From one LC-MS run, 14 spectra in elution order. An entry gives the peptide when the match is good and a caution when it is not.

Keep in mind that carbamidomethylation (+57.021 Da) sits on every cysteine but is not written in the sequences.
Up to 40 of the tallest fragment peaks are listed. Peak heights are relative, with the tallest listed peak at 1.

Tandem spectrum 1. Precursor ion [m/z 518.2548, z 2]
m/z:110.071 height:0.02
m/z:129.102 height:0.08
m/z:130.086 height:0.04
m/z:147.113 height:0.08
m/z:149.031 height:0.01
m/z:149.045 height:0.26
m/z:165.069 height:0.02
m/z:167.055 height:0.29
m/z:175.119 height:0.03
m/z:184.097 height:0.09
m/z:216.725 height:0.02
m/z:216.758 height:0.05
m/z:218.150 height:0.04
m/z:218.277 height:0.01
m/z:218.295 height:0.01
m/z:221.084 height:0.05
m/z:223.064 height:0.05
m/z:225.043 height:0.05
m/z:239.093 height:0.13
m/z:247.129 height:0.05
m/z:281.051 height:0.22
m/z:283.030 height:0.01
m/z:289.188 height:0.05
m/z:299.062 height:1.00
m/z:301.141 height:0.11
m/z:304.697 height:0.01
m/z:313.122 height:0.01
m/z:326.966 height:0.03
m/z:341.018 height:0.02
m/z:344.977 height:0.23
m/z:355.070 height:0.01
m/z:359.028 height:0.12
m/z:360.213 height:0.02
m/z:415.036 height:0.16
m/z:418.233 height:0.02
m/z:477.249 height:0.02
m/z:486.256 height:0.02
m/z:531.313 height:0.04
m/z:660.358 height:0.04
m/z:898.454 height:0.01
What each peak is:
- y1 +K, 147.113
- y2 +A, 218.150
- y3 +A, 289.188
- y4 +E, 418.233
- y5 +L, 531.313
- y6 +E, 660.358
- y1-H2O, 129.102
- y1-NH3, 130.086
- precursor-CH4SO^2, 486.256
Putative peptide: M[Oxidation]K[Succinyl]ELEAAK, 0.90
Elemental formula: C43H74N10O17S | Precursor error: -0.4 ppm | Backbone bonds with an ion: 6 of 7 | Protein: Protein kinase C and casein kinase substrate in neurons protein 1 (Pacsin1, Q61644) | Organism: Mus musculus

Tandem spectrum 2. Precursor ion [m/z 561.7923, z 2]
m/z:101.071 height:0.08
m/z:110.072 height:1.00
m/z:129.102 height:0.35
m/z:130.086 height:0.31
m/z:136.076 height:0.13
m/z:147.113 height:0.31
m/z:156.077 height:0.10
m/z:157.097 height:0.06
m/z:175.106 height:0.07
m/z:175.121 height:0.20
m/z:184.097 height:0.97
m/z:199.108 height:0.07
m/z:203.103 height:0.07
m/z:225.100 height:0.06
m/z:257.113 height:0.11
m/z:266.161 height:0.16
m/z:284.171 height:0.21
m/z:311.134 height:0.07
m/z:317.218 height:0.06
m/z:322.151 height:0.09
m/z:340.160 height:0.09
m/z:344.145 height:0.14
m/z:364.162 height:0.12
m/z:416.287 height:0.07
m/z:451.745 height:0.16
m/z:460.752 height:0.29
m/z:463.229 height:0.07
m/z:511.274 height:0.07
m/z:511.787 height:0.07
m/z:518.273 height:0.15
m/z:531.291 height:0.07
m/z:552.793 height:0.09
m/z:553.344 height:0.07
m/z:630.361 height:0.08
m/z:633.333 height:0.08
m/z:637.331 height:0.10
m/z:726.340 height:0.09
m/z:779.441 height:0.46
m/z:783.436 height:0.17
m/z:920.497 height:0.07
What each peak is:
- y1 +K, 147.113
- y3 +GL, 317.218
- y4 +V, 416.287
- y5 +H, 553.344
- y7 +PE, 779.441
- b2 +DK[Succinyl], 344.145
- y1-H2O, 129.102
- y1-NH3, 130.086
- int. PEH, 364.162
- int. PEHV, 463.229
- int. PEHVGL, 633.333
- imm H, 110.072
Putative peptide: DK[Succinyl]PEHVGLK, 0.99
Elemental formula: C49H79N13O17 | Precursor error: -1.5 ppm | Backbone bonds with an ion: 5 of 8

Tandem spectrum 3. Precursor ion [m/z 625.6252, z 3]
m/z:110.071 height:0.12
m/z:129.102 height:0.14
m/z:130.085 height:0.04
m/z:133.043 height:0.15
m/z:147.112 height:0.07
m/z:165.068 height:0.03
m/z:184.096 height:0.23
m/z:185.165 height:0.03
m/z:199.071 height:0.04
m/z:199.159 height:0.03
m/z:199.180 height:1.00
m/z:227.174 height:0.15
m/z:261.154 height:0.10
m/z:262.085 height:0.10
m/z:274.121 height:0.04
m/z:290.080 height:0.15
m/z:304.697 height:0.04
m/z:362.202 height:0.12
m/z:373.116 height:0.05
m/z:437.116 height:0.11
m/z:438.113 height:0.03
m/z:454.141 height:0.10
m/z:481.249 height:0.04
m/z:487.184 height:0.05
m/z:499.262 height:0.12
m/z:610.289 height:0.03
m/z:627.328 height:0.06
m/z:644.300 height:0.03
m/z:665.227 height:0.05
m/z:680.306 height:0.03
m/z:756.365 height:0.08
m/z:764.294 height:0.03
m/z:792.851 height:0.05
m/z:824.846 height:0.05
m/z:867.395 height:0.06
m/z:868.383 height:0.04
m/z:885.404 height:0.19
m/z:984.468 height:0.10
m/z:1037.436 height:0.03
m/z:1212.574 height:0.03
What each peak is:
- y1 +K, 147.112
- y2 +N, 261.154
- y3 +T, 362.202
- y4 +H, 499.262
- y6 +EQ, 756.365
- y7 +E, 885.404
- y8 +V, 984.468
- y9 +K[Succinyl], 1212.574
- y10^2 +M[Oxidation], 680.306
- y12^2 +CE, 824.846
- b2 +LI, 227.174
- y1-H2O, 129.102
- y1-NH3, 130.085
- y4-H2O, 481.249
- y5-NH3, 610.289
- y7-H2O, 867.395
- y7-NH3, 868.383
- y12-CH4SO^2, 792.851
- a2, 199.180
- int. CE-CO, 262.085
- int. IC, 274.121
- int. CE, 290.080
- int. CEM[Oxidation], 437.116
- int. CEM[Oxidation]K[Succinyl], 665.227
- imm H, 110.071
- imm C(cam), 133.043
Putative peptide: LICEM[Oxidation]K[Succinyl]VEEQHTNK, 0.99
Elemental formula: C77H127N21O29S2 | Precursor error: -0.7 ppm | Backbone bonds with an ion: 10 of 13 | Protein: Acyl-coenzyme A thioesterase 13 (Acot13, Q9CQR4) | Organism: Mus musculus

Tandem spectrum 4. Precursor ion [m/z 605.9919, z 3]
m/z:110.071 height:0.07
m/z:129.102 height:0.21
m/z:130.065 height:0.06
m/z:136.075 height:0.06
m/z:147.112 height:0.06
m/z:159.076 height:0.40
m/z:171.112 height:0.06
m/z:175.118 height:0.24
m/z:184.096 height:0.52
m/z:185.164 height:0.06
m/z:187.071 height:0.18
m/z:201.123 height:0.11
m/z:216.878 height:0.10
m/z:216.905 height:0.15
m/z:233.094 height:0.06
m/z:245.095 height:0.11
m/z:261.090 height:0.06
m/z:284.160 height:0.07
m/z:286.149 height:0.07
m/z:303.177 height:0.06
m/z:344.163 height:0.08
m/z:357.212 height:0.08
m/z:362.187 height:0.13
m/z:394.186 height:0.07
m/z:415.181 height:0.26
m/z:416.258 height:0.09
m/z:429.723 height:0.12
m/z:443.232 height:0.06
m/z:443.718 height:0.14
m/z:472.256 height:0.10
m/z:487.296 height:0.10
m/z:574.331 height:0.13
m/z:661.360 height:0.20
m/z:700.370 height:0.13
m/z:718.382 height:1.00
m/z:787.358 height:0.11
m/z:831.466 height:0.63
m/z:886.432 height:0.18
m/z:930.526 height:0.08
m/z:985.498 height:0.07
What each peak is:
- y1 +R, 175.118
- y2 +Q, 303.177
- y3 +L, 416.258
- y4 +A, 487.296
- y5 +S, 574.331
- y6 +S, 661.360
- y7 +G, 718.382
- y8 +L, 831.466
- y9 +V, 930.526
- b2 +DA, 187.071
- b3 +K[Succinyl], 415.181
- b6 +KPM[Oxidation], 787.358
- b6^2, 394.186
- b7 +V, 886.432
- b7^2, 443.718
- b8 +V, 985.498
- y2-NH3, 286.149
- y7-H2O, 700.370
- a2, 159.076
- int. LG, 171.112
- int. PM[Oxidation], 245.095
- int. PM[Oxidation]V, 344.163
- int. K[Succinyl]K, 357.212
- int. PM[Oxidation]VV, 443.232
- int. KPM[Oxidation]V, 472.256
Putative peptide: DAK[Succinyl]KPM[Oxidation]VVLGSSALQR, 0.90 or DAKK[Succinyl]PM[Oxidation]VVLGSSALQR, 0.05
The site of the modification is ambiguous.
Elemental formula: C77H134N22O26S | Precursor error: -1.2 ppm | Backbone bonds with an ion: 12 of 15 | Protein: NADH-ubiquinone oxidoreductase 75 kDa subunit, mitochondrial (Ndufs1, Q91VD9) | Organism: Mus musculus

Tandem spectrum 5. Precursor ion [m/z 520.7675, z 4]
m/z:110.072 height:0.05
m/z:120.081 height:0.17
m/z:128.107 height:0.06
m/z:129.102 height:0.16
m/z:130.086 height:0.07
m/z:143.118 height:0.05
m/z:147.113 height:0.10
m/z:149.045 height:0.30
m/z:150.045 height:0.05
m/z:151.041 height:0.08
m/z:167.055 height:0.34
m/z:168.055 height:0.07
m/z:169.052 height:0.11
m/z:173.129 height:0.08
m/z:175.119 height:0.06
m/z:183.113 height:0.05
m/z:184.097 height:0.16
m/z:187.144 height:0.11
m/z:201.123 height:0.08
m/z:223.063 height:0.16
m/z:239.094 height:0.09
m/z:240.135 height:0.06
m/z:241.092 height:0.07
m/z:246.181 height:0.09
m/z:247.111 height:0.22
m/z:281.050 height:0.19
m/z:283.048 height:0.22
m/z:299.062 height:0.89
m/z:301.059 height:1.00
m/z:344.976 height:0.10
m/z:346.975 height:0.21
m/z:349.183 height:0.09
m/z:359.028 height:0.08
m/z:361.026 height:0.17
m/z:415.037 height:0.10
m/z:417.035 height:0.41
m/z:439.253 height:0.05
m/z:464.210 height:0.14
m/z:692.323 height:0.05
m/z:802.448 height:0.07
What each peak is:
- y1 +R, 175.119
- y3 +SS, 349.183
- y4 +D, 464.210
- y5 +K[Succinyl], 692.323
- b2 +VT, 201.123
- b2-H2O, 183.113
- a2, 173.129
- imm H, 110.072
- imm F, 120.081
Putative peptide: VTLSEGPHHVALFK[Succinyl]DSSR, 0.90
Elemental formula: C91H142N26O30 | Precursor error: +1.1 ppm | Backbone bonds with an ion: 5 of 17

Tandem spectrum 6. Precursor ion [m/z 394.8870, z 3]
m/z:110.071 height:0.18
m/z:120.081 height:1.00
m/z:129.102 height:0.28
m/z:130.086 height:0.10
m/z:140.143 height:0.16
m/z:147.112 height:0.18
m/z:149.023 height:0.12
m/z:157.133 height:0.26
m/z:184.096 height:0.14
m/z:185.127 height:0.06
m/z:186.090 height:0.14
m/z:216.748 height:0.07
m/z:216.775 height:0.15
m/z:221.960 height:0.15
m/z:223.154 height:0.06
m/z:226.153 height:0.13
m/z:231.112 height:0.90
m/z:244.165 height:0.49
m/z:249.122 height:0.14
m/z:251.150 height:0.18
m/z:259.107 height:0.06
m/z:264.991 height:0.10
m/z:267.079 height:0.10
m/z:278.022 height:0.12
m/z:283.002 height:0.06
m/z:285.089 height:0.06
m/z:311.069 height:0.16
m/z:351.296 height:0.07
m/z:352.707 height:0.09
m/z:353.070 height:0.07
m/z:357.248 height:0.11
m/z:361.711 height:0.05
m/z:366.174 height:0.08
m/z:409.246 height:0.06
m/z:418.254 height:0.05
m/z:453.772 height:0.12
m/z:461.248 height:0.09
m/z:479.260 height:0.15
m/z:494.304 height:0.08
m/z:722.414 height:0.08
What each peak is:
- y1 +K, 147.112
- y2 +P, 244.165
- y3 +L, 357.248
- y4 +H, 494.304
- y5 +K[Succinyl], 722.414
- y5^2, 361.711
- y6^2 +L, 418.254
- y7^2 +A, 453.772
- y1-H2O, 129.102
- y1-NH3, 130.086
- y2-H2O, 226.153
- b2-H2O, 259.107
- a2, 249.122
- int. AL-CO, 157.133
- int. AL, 185.127
- int. HL-CO, 223.154
- int. HL, 251.150
- int. K[Succinyl]H, 366.174
- int. LK[Succinyl]H, 479.260
- imm H, 110.071
- imm F, 120.081
Putative peptide: EFALK[Succinyl]HLPK, 0.99
Elemental formula: C56H87N13O15 | Precursor error: -4.5 ppm | Backbone bonds with an ion: 7 of 8

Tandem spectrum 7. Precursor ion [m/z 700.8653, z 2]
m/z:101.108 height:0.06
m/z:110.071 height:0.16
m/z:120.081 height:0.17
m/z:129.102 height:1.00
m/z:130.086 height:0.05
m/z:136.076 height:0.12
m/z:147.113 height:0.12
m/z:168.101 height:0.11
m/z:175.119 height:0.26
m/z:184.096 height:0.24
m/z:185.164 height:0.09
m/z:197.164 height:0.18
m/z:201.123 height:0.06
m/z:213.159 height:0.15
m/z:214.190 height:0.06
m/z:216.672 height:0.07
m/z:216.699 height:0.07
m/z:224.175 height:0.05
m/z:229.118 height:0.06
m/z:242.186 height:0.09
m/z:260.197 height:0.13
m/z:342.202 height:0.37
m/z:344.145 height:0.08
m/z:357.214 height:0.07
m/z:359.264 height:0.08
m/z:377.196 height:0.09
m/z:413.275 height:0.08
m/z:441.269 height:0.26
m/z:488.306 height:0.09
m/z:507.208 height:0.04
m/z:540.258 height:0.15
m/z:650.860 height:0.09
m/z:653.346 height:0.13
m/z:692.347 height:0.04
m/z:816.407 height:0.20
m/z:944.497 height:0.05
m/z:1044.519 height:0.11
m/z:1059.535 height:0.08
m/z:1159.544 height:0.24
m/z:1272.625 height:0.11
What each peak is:
- y1 +R, 175.119
- y3 +AM, 377.196
- y4 +Y, 540.258
- y5 +L, 653.346
- y6 +Y, 816.407
- y7 +K[Succinyl], 1044.519
- y8 +D, 1159.544
- y9 +I, 1272.625
- b2 +KI, 242.186
- b3 +D, 357.214
- b2-H2O, 224.175
- a1, 101.108
- a2, 214.190
- precursor-NH3^2, 692.347
- int. DK[Succinyl]Y, 507.208
- imm Y, 136.076
Putative peptide: KIDK[Succinyl]YLYAMR, 0.99
Elemental formula: C64H101N15O18S | Precursor error: -0.7 ppm | Backbone bonds with an ion: 8 of 9 | Protein: Hexokinase-1 (Hk1, P17710) | Organism: Mus musculus

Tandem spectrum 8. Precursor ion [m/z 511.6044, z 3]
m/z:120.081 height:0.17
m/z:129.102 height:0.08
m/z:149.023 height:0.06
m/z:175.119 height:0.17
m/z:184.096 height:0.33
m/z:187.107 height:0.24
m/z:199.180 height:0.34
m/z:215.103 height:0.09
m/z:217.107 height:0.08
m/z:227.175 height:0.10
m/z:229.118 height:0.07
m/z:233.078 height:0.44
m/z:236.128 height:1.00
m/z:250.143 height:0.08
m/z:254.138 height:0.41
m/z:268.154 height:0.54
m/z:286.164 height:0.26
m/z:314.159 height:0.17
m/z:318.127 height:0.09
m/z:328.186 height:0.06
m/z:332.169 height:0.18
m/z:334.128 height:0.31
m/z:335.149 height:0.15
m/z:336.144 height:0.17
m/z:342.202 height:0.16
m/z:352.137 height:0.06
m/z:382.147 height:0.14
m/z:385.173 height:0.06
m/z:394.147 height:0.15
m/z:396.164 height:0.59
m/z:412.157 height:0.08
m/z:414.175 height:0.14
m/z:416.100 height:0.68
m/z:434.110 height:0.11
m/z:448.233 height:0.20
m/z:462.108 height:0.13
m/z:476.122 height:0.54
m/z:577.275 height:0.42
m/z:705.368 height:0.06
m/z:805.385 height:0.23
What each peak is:
- y1 +R, 175.119
- y2 +C, 335.149
- y3 +L, 448.233
- y4 +E, 577.275
- y5 +K[Succinyl], 805.385
- b2 +II, 227.175
- b3 +D, 342.202
- a2, 199.180
Putative peptide: IIDVSTVK[Succinyl]ELCR, 0.99
Elemental formula: C65H113N17O23S | Precursor error: -0.1 ppm | Backbone bonds with an ion: 7 of 11 | Protein: Oligoribonuclease, mitochondrial (Rexo2, Q9D8S4) | Organism: Mus musculus

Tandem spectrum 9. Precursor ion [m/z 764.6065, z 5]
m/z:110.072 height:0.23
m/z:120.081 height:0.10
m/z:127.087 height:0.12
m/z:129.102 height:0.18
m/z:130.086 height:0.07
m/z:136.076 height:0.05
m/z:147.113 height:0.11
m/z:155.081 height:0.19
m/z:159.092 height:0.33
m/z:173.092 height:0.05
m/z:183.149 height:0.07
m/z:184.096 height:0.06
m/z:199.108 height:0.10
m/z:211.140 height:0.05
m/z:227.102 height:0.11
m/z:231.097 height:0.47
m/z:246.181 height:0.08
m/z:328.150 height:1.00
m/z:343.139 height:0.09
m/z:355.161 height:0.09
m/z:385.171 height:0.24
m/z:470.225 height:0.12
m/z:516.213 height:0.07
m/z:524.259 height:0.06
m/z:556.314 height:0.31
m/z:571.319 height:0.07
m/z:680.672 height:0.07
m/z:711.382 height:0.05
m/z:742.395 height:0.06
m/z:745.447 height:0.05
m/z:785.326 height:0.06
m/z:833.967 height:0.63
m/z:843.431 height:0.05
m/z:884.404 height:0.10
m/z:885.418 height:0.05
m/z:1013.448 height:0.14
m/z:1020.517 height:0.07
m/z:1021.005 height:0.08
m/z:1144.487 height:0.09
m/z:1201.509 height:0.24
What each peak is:
- y1 +K, 147.113
- y2 +V, 246.181
- y7, 745.447
- y14^2, 833.967
- y14^3, 556.314
- y1-H2O, 129.102
- y1-NH3, 130.086
- a2, 183.149
- int. PEQ, 355.161
- int. PTGVD, 470.225
- imm H, 110.072
- imm W, 159.092
Putative peptide: IPEQSVLLLHACAHNPTGVDPRPEQWKEIASVVK, 0.60

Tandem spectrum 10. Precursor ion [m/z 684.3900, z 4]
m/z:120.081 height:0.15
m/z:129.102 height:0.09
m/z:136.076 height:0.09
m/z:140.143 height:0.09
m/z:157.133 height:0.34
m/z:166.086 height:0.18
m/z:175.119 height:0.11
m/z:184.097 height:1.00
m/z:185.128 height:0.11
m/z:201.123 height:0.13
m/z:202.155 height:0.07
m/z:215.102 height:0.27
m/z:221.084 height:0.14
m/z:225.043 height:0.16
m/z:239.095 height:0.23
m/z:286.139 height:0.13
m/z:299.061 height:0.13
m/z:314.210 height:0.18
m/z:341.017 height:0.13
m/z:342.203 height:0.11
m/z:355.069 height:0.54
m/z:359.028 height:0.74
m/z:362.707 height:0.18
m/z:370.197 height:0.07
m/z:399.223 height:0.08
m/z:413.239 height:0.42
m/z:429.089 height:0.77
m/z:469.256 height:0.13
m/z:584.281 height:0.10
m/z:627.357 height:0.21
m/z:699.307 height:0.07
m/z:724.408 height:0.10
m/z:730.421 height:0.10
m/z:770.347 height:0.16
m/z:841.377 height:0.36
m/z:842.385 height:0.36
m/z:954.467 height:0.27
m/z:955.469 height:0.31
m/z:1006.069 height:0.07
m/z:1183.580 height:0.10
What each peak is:
- y1 +R, 175.119
- y6, 627.357
- y7 +P, 724.408
- y7^2, 362.707
- b16^2, 1006.069
- b2-NH3^2, 120.081
- imm Y, 136.076
Putative peptide: RVESQLK[Succinyl]ILIRPLYSNPPLNGAR, 0.60

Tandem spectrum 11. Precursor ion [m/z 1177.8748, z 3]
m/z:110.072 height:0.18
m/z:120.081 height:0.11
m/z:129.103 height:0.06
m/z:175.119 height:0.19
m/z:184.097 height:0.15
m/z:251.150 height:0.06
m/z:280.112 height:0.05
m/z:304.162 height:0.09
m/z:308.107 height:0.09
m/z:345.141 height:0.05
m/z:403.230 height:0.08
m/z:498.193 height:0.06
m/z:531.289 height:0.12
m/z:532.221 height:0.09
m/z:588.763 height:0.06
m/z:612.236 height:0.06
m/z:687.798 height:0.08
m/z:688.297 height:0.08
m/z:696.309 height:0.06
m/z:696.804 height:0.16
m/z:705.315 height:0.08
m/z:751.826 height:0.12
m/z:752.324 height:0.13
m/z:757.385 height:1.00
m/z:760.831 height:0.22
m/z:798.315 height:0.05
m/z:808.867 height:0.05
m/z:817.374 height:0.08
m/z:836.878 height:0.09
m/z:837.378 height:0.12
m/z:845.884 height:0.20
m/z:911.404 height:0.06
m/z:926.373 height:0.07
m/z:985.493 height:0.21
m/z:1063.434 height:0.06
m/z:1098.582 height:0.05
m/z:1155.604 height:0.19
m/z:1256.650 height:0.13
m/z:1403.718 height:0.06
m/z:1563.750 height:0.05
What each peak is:
- y1 +R, 175.119
- y2 +E, 304.162
- y3 +V, 403.230
- y4 +Q, 531.289
- y6 +PE, 757.385
- y7 +K[Succinyl], 985.493
- y8 +L, 1098.582
- y9 +G, 1155.604
- y10 +T, 1256.650
- y11 +F, 1403.718
- y12 +C, 1563.750
- b5, 498.193
- b6 +N, 612.236
- b7 +W, 798.315
- b8 +Q, 926.373
- b9 +H, 1063.434
- b9^2, 532.221
- b10^2 +I, 588.763
- b12^2 +TD, 696.804
- b13^2 +Q, 760.831
- b14^2 +I, 817.374
- b15^2 +G, 845.884
- b16^2 +M, 911.404
- b12-H2O^2, 687.798
- b13-H2O^2, 751.826
- b13-NH3^2, 752.324
- b15-H2O^2, 836.878
- b15-NH3^2, 837.378
- int. HI, 251.150
- int. FC-CO, 280.112
- int. FC, 308.107
- int. TDQ, 345.141
- imm H, 110.072
- imm F, 120.081
- b12-H2O^2 M+1, 688.297
Putative peptide: EGSSHNWQHITDQIGMFCFTGLK[Succinyl]PEQVER, 0.99
Elemental formula: C153H227N43O50S2 | Precursor error: +1.2 ppm | Backbone bonds with an ion: 22 of 28 | Protein: Aspartate aminotransferase, mitochondrial (Got2, P05202) | Organism: Mus musculus

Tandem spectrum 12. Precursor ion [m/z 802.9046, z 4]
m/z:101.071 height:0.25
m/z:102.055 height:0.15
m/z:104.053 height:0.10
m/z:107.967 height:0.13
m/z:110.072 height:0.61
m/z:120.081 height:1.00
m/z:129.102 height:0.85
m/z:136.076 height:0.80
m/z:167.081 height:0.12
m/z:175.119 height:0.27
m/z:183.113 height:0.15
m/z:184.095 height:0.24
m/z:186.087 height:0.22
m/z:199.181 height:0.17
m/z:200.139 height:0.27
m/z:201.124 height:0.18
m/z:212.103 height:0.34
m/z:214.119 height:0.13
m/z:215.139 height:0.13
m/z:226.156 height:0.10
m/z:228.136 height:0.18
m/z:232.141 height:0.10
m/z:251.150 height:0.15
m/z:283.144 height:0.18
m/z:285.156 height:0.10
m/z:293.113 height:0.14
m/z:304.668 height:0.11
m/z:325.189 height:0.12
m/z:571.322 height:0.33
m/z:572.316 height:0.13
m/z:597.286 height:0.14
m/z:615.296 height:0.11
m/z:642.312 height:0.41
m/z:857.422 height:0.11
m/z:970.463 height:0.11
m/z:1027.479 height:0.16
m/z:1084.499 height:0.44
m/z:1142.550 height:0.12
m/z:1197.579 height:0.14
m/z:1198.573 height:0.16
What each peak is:
- y1 +R, 175.119
- y5, 642.312
- y10, 1027.479
- y11 +G, 1084.499
- y12 +L, 1197.579
- b5, 615.296
- b7 +LE, 857.422
- b10 +VDA, 1142.550
- b5-H2O, 597.286
- int. GGV, 214.119
- int. LGG, 228.136
- int. VNA, 285.156
- imm E, 102.055
- imm H, 110.072
- y12 M+1, 1198.573
Putative peptide: GDITK[Succinyl]LEVDAIVNAANSSLLGGGGVDGCIHR, 0.90
Elemental formula: C134H222N40O49S | Precursor error: +2.0 ppm | Backbone bonds with an ion: 8 of 30 | Protein: ADP-ribose glycohydrolase MACROD1 (Macrod1, Q922B1) | Organism: Mus musculus

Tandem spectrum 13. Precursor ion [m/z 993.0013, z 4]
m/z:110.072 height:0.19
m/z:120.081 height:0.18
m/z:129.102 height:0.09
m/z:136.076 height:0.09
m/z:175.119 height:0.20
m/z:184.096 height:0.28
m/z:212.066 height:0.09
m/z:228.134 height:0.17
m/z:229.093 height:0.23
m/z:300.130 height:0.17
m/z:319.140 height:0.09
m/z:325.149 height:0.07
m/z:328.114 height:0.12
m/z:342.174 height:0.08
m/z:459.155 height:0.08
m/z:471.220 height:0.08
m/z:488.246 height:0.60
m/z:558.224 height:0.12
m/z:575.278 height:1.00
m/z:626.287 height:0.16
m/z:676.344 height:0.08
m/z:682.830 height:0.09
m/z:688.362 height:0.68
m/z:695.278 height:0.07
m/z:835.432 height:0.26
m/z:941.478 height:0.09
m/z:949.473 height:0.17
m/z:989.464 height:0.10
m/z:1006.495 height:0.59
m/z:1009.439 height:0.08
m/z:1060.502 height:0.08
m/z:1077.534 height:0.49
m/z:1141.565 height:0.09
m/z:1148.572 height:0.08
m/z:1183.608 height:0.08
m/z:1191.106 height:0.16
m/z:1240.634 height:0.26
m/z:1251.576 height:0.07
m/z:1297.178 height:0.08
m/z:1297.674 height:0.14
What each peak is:
- y1 +R, 175.119
- y4 +PSE, 488.246
- y5 +S, 575.278
- y6 +I, 688.362
- y7 +F, 835.432
- y8 +N, 949.473
- y9 +G, 1006.495
- y10 +A, 1077.534
- y11 +A, 1148.572
- b3 +DPD, 328.114
- b4 +M, 459.155
- b5 +V, 558.224
- b6 +H, 695.278
- b9 +NTV, 1009.439
- b11 +LE, 1251.576
- b11^2, 626.287
- b12^2 +L, 682.830
- b20^2, 1141.565
- b21^2 +V, 1191.106
- b22^2 +V, 1240.634
- b23^2 +I, 1297.178
- y4-NH3, 471.220
- y9-NH3, 989.464
- y10-NH3, 1060.502
- y18-H2O^2, 941.478
- int. IN, 228.134
- int. NN, 229.093
- int. NNA, 300.130
- int. GNF, 319.140
- imm H, 110.072
- imm F, 120.081
- b23^2 M+1, 1297.674
Putative peptide: DPDMVHNTVLELIK[Succinyl]VAGHPDVVINNAAGNFISPSER, 0.99
Elemental formula: C173H274N48O57S | Precursor error: +0.6 ppm | Backbone bonds with an ion: 20 of 35 | Protein: 2,4-dienoyl-CoA reductase [(3E)-enoyl-CoA-producing], mitochondrial (Decr1, Q9CQ62) | Organism: Mus musculus

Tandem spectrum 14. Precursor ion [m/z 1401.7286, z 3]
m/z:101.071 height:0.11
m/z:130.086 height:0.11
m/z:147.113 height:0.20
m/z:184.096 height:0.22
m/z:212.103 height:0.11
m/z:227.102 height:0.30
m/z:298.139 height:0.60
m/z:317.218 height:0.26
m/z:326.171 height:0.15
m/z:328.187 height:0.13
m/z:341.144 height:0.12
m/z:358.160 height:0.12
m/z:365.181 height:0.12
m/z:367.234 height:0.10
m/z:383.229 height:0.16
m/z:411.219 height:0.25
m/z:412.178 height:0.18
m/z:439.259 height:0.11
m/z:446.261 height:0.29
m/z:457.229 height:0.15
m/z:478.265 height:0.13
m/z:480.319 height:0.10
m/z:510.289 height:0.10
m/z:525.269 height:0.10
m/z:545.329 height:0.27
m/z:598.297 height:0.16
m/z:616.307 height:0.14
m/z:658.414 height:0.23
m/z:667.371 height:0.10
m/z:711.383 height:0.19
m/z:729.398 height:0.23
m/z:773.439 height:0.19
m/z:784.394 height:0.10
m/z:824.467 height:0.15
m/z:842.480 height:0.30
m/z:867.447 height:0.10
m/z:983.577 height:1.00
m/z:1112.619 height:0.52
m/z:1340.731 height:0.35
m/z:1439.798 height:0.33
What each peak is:
- y1 +K, 147.113
- y3 +GI, 317.218
- y4 +E, 446.261
- y5 +V, 545.329
- y6 +I, 658.414
- y7 +D, 773.439
- y9 +PI, 983.577
- y10 +E, 1112.619
- y11 +K[Succinyl], 1340.731
- y12 +V, 1439.798
- b6, 616.307
- b7 +L, 729.398
- b8 +I, 842.480
- y1-NH3, 130.086
- b6-H2O, 598.297
- b7-H2O, 711.383
- b8-H2O, 824.467
- int. NP, 212.103
- int. PE, 227.102
- int. PEA, 298.139
- int. PID, 326.171
- int. VK[Succinyl], 328.187
- int. ENP, 341.144
- int. K[Succinyl]E, 358.160
- int. GPVL, 367.234
- int. VK[Succinyl]E, 457.229
- int. PVLIG, 480.319
- int. PEAIV, 510.289
- imm Q, 101.071
Putative peptide: SFQGPVLIGSAQGGVNIEDVAAENPEAIVK[Succinyl]EPIDIVEGIK, 0.90
Elemental formula: C186H300N46O64 | Precursor error: +0.1 ppm | Backbone bonds with an ion: 13 of 39 | Protein: Succinate--CoA ligase [ADP-forming] subunit beta, mitochondrial (Sucla2, Q9Z2I9) | Organism: Mus musculus

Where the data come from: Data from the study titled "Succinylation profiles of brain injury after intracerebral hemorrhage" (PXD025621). The sample was taken from Mus musculus. The study asks how lysine succinylation of brain proteins changes after intracerebral hemorrhage in mice. Hemorrhage was induced by collagenase injection into the left striatum, with saline-injected sham controls. Brain tissue was taken 3 days later for label-free quantitative succinylproteomics, with three biological replicates per group. Sample details: strain: C57BL/6; material: brain tissue; treatment: sham (saline injection); time: 3 days after surgery; extract: succinyllysine-enriched peptides. Peptides were generated by digestion with trypsin. The instrument was Q Exactive HF, and the fragmentation method was HCD.